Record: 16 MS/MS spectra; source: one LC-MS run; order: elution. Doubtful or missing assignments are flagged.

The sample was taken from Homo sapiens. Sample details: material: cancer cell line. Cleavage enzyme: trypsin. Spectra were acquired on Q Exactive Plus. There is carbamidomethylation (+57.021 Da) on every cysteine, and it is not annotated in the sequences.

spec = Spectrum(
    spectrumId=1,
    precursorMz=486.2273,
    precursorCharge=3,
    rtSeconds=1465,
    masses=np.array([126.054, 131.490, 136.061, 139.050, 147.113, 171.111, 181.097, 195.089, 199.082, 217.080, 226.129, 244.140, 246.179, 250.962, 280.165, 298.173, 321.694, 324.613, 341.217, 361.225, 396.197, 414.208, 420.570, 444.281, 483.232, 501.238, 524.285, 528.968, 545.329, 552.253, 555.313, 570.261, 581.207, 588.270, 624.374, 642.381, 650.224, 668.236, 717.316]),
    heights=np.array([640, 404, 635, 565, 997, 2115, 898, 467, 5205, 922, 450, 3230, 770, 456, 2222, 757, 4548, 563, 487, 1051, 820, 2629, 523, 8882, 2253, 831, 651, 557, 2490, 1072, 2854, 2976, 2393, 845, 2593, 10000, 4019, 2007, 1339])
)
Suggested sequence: RSS[+79.9663]TSSEPTPTVK
Conf.: moderate
Other candidates: RS[+79.9663]STSSEPTPTVK - very weak; RSST[+79.9663]SSEPTPTVK - very weak
Marked peaks under the best match: 147.113 (y(1)), 217.080 (SE internal), 226.129 (b(2)-H2O), 244.140 (b(2)), 246.179 (y(2)), 280.165 (PTV-H2O internal), 298.173 (PTV internal), 321.694 (y(6) 2+), 414.208 (b(4)-H3PO4), 444.281 (y(4)), 501.238 (b(5)-H3PO4), 545.329 (y(5)), 581.207 (b(5)-H2O), 588.270 (b(6)-H3PO4), 624.374 (y(6)-H2O), 642.381 (y(6)), 668.236 (b(6)-H2O), 717.316 (b(7)-H3PO4)

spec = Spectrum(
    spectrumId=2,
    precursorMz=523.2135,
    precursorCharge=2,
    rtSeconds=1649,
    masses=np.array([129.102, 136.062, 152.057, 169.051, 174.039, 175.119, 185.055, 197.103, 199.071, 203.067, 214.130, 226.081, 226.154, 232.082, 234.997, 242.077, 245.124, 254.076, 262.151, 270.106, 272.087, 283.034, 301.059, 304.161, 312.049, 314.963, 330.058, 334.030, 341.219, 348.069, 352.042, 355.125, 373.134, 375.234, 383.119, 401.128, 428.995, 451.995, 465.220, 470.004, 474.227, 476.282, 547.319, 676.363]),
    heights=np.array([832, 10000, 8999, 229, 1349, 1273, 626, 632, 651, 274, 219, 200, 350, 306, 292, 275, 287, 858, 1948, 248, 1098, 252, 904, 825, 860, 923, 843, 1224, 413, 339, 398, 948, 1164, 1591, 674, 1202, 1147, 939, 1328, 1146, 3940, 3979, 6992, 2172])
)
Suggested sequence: S[+79.9663]DSEATISR
Conf.: moderate
Other candidates: SDS[+79.9663]EATISR - very weak
Marked peaks under the best match: 175.119 (y(1)), 185.055 (b(2)-H3PO4), 245.124 (y(2)-NH3), 262.151 (y(2)), 272.087 (b(3)-H3PO4), 283.034 (b(2)), 375.234 (y(3)), 401.128 (b(4)-H3PO4), 474.227 (parent-H3PO4 2+), 476.282 (y(4)), 547.319 (y(5)), 676.363 (y(6))

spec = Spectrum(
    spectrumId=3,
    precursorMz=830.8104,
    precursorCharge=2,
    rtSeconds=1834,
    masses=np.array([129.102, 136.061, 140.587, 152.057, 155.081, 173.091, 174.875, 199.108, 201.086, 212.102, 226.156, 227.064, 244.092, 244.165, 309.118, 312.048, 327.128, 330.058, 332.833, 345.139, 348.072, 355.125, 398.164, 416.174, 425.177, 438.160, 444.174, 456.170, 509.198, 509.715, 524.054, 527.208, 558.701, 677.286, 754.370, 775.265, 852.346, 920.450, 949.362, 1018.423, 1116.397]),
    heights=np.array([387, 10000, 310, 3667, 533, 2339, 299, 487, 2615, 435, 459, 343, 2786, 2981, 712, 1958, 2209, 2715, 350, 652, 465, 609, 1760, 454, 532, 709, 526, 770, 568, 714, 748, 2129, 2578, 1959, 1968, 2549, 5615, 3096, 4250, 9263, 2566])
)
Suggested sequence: AEDGATPS[+79.9663]PSNET[+79.9663]PK
Conf.: strong
Precursor mass error: -0.2 ppm
Residues the ladder does not order: A1-E2, D3-A5, P7-S8, P9-E12, P14-K15
Marked peaks: 129.102 (y(1)-H2O), 173.091 (a(2)), 199.108 (TP internal), 201.086 (b(2)), 226.156 (y(2)-H2O), 244.092 (NE internal), 244.165 (y(2)), 345.139 (DGAT internal), 355.125 (b(4)-H2O), 416.174 (a(5)), 425.177 (y(3)), 444.174 (b(5)), 509.715 (y(9)-H3PO4 2+), 527.208 (b(6)-H2O), 558.701 (y(9) 2+), 754.370 (y(7)-H3PO4), 852.346 (y(7)), 1018.423 (y(9)-H3PO4), 1116.397 (y(9))

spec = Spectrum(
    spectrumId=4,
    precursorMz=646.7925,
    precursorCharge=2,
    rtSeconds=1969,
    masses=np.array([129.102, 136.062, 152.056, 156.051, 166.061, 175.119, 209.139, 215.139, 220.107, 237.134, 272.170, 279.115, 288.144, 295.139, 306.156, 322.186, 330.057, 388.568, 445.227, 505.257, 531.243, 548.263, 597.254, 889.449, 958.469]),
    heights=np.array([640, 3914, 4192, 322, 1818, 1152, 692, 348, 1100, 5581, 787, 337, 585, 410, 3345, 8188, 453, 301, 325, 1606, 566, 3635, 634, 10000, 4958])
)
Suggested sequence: VHS[+79.9663]PQQVDFR
Conf.: very strong
Precursor mass error: -0.5 ppm
Residues the ladder does not order: P4-D8
Marked peaks: 175.119 (y(1)), 209.139 (a(2)), 237.134 (b(2)), 306.156 (b(3)-H3PO4), 322.186 (y(2)), 445.227 (y(7) 2+), 548.263 (y(9)-H3PO4 2+), 597.254 (y(9) 2+), 889.449 (y(7)), 958.469 (y(8)-H3PO4)

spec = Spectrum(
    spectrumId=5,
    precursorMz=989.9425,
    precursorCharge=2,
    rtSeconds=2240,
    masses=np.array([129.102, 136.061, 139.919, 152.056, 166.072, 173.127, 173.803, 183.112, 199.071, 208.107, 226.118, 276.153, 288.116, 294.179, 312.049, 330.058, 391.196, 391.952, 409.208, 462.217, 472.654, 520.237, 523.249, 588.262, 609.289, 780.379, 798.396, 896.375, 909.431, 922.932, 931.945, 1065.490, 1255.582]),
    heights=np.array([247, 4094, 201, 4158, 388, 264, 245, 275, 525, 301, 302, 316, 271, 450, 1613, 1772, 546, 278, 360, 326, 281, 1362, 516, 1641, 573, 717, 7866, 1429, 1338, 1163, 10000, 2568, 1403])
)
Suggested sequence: QPLSEASNQQPLS[+79.9663]GGEEK
Conf.: strong
Precursor mass error: +1.2 ppm
Residues the ladder does not order: Q1-P2, L3-Q10, P11-G14, G15-E16, E17-K18
Marked peaks: 129.102 (y(1)-H2O), 208.107 (b(2)-H2O), 226.118 (b(2)), 276.153 (y(2)), 409.208 (b(4)-NH3), 462.217 (y(4)), 588.262 (y(6)-H3PO4), 609.289 (b(6)-NH3), 798.396 (y(8)-H3PO4), 896.375 (y(8)), 1065.490 (b(10)-H2O), 1255.582 (y(12)-H3PO4)

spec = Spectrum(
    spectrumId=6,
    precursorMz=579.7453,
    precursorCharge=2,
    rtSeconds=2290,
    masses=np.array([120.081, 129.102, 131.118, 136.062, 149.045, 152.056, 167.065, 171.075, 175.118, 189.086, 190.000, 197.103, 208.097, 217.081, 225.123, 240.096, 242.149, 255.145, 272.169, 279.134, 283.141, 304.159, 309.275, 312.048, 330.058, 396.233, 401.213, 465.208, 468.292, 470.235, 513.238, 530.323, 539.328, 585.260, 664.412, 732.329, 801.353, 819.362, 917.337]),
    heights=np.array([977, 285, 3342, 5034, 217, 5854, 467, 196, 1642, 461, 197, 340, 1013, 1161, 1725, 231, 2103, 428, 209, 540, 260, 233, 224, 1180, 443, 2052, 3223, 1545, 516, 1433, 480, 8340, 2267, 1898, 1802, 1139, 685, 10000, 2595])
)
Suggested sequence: LQSFDS[+79.9663]PER
Conf.: very strong
Precursor mass error: +0.5 ppm
Residues the ladder does not order: L1-Q2, S3-S6
Marked peaks: 120.081 (imm(F)), 175.118 (y(1)), 225.123 (b(2)-NH3), 242.149 (b(2)), 304.159 (y(2)), 401.213 (y(3)), 470.235 (y(4)-H3PO4), 585.260 (y(5)-H3PO4), 732.329 (y(6)-H3PO4), 819.362 (y(7)-H3PO4), 917.337 (y(7))

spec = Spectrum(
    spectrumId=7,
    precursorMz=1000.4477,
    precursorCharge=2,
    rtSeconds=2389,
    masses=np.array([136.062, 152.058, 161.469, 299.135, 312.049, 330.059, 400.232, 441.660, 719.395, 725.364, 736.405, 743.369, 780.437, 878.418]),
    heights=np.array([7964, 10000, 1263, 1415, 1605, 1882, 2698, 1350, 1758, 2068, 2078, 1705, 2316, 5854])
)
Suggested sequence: LAGGQTS[+79.9663]QPTTPLTS[+79.9663]PQR
Conf.: very weak
Other candidates: LAGGQTSQPTT[+79.9663]PLTS[+79.9663]PQR - very weak; LAGGQTSQPT[+79.9663]TPLTS[+79.9663]PQR - very weak; LAGGQT[+79.9663]SQPTTPLTS[+79.9663]PQR - very weak
Marked peaks under the best match: 400.232 (y(3)), 725.364 (b(8)-H3PO4), 780.437 (y(7)-H3PO4), 878.418 (y(7))

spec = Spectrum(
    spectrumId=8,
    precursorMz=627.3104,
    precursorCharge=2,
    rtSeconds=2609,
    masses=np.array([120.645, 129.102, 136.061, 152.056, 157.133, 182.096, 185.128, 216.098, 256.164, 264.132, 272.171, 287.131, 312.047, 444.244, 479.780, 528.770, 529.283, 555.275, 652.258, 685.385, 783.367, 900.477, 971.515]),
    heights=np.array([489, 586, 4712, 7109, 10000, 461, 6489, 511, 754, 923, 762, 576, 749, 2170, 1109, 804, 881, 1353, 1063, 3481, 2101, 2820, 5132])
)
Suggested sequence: ALASQLQDS[+79.9663]LK
Conf.: strong
Precursor mass error: -0.1 ppm
Residues the ladder does not order: A1-L2, S4-Q5, L6-K11
Marked peaks: 129.102 (y(1)-H2O), 157.133 (a(2)), 185.128 (b(2)), 216.098 (SQ internal), 256.164 (b(3)), 444.244 (y(4)-H3PO4), 652.258 (y(5)-H2O), 685.385 (y(6)-H3PO4), 783.367 (y(6)), 900.477 (y(8)-H3PO4), 971.515 (y(9)-H3PO4)

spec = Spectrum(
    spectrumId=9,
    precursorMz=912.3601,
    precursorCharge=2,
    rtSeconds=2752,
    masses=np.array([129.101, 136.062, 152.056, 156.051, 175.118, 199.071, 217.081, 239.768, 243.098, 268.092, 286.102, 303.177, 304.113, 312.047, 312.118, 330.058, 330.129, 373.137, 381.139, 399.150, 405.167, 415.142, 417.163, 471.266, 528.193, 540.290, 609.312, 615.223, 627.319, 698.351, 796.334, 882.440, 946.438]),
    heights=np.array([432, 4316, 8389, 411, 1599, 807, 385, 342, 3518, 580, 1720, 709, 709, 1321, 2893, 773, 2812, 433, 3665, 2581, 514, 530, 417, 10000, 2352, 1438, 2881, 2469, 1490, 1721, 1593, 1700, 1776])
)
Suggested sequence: [+42.0106]-AESSESFTM[+15.9949]ASS[+79.9663]PAQR
Conf.: very strong
Precursor mass error: -1.3 ppm
Residues the ladder does not order: A1-E2, E5-M9, A10-S12, P13-A14
Marked peaks: 175.118 (y(1)), 199.071 (ES-H2O internal), 217.081 (ES internal), 243.098 (b(2)), 286.102 (ESS-H2O internal), 303.177 (y(2)), 304.113 (ESS internal), 312.118 (b(3)-H2O), 330.129 (b(3)), 399.150 (b(4)-H2O), 417.163 (b(4)), 471.266 (y(4)), 528.193 (b(5)-H2O), 540.290 (y(5)-H3PO4), 615.223 (b(6)-H2O), 627.319 (y(6)-H3PO4), 698.351 (y(7)-H3PO4), 796.334 (y(7)), 946.438 (y(9)-H3PO4)

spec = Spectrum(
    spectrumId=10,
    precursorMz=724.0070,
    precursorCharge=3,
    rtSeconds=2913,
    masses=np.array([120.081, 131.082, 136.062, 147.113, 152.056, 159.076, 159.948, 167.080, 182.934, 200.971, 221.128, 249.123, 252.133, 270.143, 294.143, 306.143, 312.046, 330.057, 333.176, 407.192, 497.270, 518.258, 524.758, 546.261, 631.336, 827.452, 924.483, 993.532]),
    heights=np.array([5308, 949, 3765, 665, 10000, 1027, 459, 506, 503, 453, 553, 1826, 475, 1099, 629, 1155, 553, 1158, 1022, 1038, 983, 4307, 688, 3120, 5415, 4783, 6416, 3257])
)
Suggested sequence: SAFTPATATGSSPS[+79.9663]PVLGQGEK
Conf.: strong
Precursor mass error: +0.0 ppm
Residues the ladder does not order: S1-A2, P5-S12, P13-S14, P15-V16, G18-Q19, G20-E21
Marked peaks: 120.081 (imm(F)), 131.082 (a(2)), 147.113 (y(1)), 159.076 (b(2)), 221.128 (FT-CO internal), 249.123 (FT internal), 252.133 (TPA-H2O internal), 270.143 (TPA internal), 306.143 (b(3)), 333.176 (y(3)), 407.192 (b(4)), 497.270 (y(10)-H3PO4 2+), 518.258 (y(5)), 546.261 (y(10) 2+), 631.336 (y(6)), 827.452 (y(8)), 993.532 (y(10)-H3PO4)

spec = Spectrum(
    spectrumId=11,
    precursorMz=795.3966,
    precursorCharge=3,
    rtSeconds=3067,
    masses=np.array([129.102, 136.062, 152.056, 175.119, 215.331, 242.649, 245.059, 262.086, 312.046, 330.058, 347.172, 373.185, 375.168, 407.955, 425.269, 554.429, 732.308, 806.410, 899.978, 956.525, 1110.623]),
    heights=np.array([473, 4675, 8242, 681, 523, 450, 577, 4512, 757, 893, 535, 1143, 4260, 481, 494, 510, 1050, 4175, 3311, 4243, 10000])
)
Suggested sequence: M[+15.9949]NILGSQS[+79.9663]PLHPSTLSTVIHR
Conf.: moderate
Other candidates: M[+15.9949]NILGS[+79.9663]QSPLHPSTLSTVIHR - very weak
Marked peaks under the best match: 175.119 (y(1)), 245.059 (b(2)-NH3), 262.086 (b(2)), 347.172 (a(3)), 375.168 (b(3)), 425.269 (y(3)), 899.978 (y(17)-H3PO4 2+), 956.525 (y(18)-H3PO4 2+), 1110.623 (y(10))

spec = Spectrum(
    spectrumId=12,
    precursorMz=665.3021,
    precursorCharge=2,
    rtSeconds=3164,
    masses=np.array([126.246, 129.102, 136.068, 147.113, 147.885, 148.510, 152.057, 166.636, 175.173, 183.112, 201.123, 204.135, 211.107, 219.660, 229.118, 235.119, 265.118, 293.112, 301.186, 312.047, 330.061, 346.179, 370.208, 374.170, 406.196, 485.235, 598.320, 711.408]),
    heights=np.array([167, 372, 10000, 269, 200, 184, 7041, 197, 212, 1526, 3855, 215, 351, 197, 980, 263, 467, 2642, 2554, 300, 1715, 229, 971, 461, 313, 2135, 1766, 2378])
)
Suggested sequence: EVYELLDS[+79.9663]PGK
Conf.: very strong
Precursor mass error: -0.4 ppm
Residues the ladder does not order: E1-V2, Y3-S8
Marked peaks: 129.102 (y(1)-H2O), 147.113 (y(1)), 201.123 (a(2)), 204.135 (y(2)), 211.107 (b(2)-H2O), 229.118 (b(2)), 301.186 (y(3)), 370.208 (y(4)-H3PO4), 374.170 (b(3)-H2O), 406.196 (YEL internal), 485.235 (y(5)-H3PO4), 598.320 (y(6)-H3PO4), 711.408 (y(7)-H3PO4)

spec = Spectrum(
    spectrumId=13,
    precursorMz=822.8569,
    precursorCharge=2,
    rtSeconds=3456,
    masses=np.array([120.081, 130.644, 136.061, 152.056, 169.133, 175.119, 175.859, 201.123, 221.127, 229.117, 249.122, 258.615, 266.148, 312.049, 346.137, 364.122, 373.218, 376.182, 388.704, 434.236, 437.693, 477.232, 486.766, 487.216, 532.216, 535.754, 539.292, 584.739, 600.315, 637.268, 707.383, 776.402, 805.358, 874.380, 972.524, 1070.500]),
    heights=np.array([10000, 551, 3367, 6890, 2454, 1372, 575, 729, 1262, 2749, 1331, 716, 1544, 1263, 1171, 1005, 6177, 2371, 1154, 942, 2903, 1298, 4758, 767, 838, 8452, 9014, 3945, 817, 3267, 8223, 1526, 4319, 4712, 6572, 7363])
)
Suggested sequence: IDFTPVS[+79.9663]PAPS[+79.9663]PTR
Conf.: very strong
Precursor mass error: -0.3 ppm
Residues the ladder does not order: I1-D2, P5-S7, P8-A9, P10-S11, P12-T13
Marked peaks: 120.081 (imm(F)), 175.119 (y(1)), 201.123 (a(2)), 221.127 (FT-CO internal), 229.117 (b(2)), 249.122 (FT internal), 266.148 (PAP internal), 364.122 (PVS[+79.9663] internal), 373.218 (y(3)), 376.182 (b(3)), 437.693 (y(8)-H3PO4 2+), 477.232 (b(4)), 532.216 (PVS[+79.9663]PA internal), 535.754 (y(10)-H3PO4 2+), 539.292 (y(5)-H3PO4), 584.739 (y(10) 2+), 637.268 (y(5)), 707.383 (y(7)-H3PO4), 805.358 (y(7)), 874.380 (y(8)-H3PO4), 1070.500 (y(10)-H3PO4)

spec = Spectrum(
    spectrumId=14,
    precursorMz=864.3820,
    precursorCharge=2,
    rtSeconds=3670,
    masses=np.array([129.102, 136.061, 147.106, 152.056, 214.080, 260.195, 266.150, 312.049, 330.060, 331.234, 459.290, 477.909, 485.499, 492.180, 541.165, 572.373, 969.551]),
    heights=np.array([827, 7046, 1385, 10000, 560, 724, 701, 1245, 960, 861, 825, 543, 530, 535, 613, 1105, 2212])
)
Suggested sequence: SSGSEGSS[+79.9663]PNWLQALK
Conf.: weak
Other candidates: SSGSEGS[+79.9663]SPNWLQALK - very weak; S[+79.9663]SGSEGSSPNWLQALK - very weak; SS[+79.9663]GSEGSSPNWLQALK - very weak
Marked peaks under the best match: 129.102 (y(1)-H2O), 214.080 (b(3)-H2O), 260.195 (y(2)), 331.234 (y(3)), 459.290 (y(4)), 572.373 (y(5)), 969.551 (y(8))

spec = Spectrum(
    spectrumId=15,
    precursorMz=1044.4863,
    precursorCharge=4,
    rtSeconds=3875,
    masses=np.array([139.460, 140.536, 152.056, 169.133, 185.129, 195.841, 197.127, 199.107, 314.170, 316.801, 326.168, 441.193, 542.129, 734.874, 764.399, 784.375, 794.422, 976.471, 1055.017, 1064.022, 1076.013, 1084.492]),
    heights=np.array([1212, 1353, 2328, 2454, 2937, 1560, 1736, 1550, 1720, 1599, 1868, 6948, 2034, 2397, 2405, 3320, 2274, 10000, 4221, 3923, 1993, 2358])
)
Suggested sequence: LAEAPS[+79.9663]PAPTPSPTPVEDLGPQTSTSPGRLS[+79.9663]PDFAEELR
Conf.: very weak
Other candidates: LAEAPSPAPTPS[+79.9663]PTPVEDLGPQTSTSPGRLS[+79.9663]PDFAEELR - very weak; LAEAPSPAPT[+79.9663]PSPTPVEDLGPQTSTSPGRLS[+79.9663]PDFAEELR - very weak; LAEAPSPAPTPSPT[+79.9663]PVEDLGPQTSTSPGRLS[+79.9663]PDFAEELR - very weak
Marked peaks under the best match: 169.133 (PV-CO internal), 185.129 (b(2)), 197.127 (PV internal), 199.107 (PT internal), 314.170 (b(3)), 326.168 (PVE internal), 441.193 (PVED internal), 734.874 (y(13)-H3PO4 2+), 764.399 (y(6)), 976.471 (y(8)), 1064.022 (y(20)-H3PO4 2+), 1076.013 (y(19)-NH3 2+), 1084.492 (y(19) 2+)

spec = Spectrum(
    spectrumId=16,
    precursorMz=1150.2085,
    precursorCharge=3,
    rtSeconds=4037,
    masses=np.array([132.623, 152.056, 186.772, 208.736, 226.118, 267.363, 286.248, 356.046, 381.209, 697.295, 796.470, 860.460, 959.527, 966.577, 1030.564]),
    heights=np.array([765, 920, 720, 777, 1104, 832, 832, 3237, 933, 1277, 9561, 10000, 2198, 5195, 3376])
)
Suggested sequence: SCSPS[+79.9663]PVSPQVQPQAADTISDSVAVPASLLGM[+15.9949]R
Conf.: very weak
Other candidates: SCS[+79.9663]PSPVSPQVQPQAADTISDSVAVPASLLGM[+15.9949]R - very weak; S[+79.9663]CSPSPVSPQVQPQAADTISDSVAVPASLLGM[+15.9949]R - very weak; SCSPSPVSPQVQPQAADTIS[+79.9663]DSVAVPASLLGM[+15.9949]R - very weak
Marked peaks under the best match: 226.118 (PQ internal), 697.295 (b(7)-H3PO4), 796.470 (y(8)-CH4SO), 860.460 (y(8)), 959.527 (y(9)), 966.577 (y(10)-CH4SO), 1030.564 (y(10))